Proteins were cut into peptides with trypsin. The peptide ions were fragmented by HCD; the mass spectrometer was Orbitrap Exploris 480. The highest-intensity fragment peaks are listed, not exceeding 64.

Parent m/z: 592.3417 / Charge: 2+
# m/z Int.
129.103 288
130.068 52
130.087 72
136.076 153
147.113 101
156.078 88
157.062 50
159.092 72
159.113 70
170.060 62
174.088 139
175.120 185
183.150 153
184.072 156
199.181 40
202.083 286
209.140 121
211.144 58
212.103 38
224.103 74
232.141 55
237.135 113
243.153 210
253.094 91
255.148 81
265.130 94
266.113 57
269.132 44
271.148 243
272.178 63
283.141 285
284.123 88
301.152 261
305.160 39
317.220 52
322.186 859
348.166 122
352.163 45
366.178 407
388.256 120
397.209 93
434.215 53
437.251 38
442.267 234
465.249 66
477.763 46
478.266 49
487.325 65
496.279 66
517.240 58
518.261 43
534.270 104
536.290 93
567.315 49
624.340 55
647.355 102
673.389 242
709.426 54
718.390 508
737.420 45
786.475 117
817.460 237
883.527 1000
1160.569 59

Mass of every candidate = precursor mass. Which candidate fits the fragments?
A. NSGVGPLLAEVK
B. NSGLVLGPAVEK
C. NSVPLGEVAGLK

Pick C, NSVPLGEVAGLK. The number of matched b and y ions is 2 for A, 2 for B and 10 for C.

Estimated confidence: strong, 90%
Marked peaks:
| m/z | ion |
|---|---|
| 129.103 | y1-H2O |
| 130.087 | y1-NH3 |
| 147.113 | y1 |
| 174.088 | a2 |
| 184.072 | b2-H2O |
| 202.083 | b2 |
| 283.141 | b3-H2O |
| 284.123 | b3-NH3 |
| 301.152 | b3 |
| 317.220 | y3 |
| 388.256 | y4 |
| 397.209 | PLGE internal |
| 442.267 | y9²⁺ |
| 487.325 | y5 |
| 496.279 | PLGEV internal |
| 567.315 | PLGEVA internal |
| 673.389 | y7 |
| 786.475 | y8 |
| 883.527 | y9 |
Likely interfering peptide: LDHVALPDFR [z=2] - y1 175.120, y2 322.186, b3 366.178, b4 465.249, y4 534.270, y5 647.355, y6 718.390, y7 817.460